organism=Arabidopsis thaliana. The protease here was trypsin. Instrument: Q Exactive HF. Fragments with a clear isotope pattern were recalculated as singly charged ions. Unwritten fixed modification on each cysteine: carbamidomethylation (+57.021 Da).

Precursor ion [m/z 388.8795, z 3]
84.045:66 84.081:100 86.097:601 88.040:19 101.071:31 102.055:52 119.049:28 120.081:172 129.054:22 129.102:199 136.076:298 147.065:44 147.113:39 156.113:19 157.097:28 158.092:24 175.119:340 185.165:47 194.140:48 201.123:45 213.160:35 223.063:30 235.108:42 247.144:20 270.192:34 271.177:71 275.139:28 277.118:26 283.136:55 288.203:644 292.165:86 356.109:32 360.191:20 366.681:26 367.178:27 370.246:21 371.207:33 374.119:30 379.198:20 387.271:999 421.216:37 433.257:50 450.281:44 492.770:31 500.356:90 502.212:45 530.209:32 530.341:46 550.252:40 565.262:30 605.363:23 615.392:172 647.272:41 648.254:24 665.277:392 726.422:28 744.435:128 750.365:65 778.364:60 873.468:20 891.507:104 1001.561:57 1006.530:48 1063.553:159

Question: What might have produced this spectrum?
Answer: YKQ(deam)EDIVLR
Confidence in the match: secure, 99%
Alternatives: n/a

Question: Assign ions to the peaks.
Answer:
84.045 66 imm E-H2O
84.081 100 imm K-NH3
86.097 601 imm L/I
88.040 19 imm D
101.071 31 unassigned
102.055 52 imm E
119.049 28 unassigned
120.081 172 unassigned
129.054 22 unassigned
129.102 199 unassigned
136.076 298 imm Y
147.065 44 unassigned
147.113 39 unassigned
156.113 19 unassigned
157.097 28 unassigned
158.092 24 y1-NH3
175.119 340 y1
185.165 47 internal IV-CO
194.140 48 y3++
201.123 45 unassigned
213.160 35 internal IV
223.063 30 unassigned
235.108 42 unassigned
247.144 20 unassigned
270.192 34 y2-H2O
271.177 71 y2-NH3
275.139 28 b2-NH3
277.118 26 unassigned
283.136 55 unassigned
288.203 644 y2
292.165 86 b2
356.109 32 internal Q(deam)ED-H2O
360.191 20 unassigned
366.681 26 unassigned
367.178 27 unassigned
370.246 21 y3-NH3
371.207 33 unassigned
374.119 30 internal Q(deam)ED
379.198 20 unassigned
387.271 999 y3
421.216 37 unassigned
433.257 50 unassigned
450.281 44 unassigned
492.770 31 y8-NH3++
500.356 90 y4
502.212 45 internal KQ(deam)ED
530.209 32 unassigned
530.341 46 unassigned
550.252 40 b4
565.262 30 unassigned
605.363 23 unassigned
615.392 172 unassigned
647.272 41 b5-H2O
648.254 24 b5-NH3
665.277 392 b5
726.422 28 y6-H2O
744.435 128 unassigned
750.365 65 a6
778.364 60 b6
873.468 20 y7
891.507 104 unassigned
1001.561 57 y8
1006.530 48 unassigned
1063.553 159 unassigned

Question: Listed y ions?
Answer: y1, y2, y3, y4, y7 and y8.

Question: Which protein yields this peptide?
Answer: Biotin carboxylase, chloroplastic (CAC2, O04983), residues 395 to 403 (not unique: other genes encoding it, 3).

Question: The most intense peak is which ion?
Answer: m/z 387.271 represents y3, namely the last 3 residues (VLR), charge 1+.

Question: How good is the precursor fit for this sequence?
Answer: By calculation the m/z is 388.8802, which means an error of -1.7 ppm.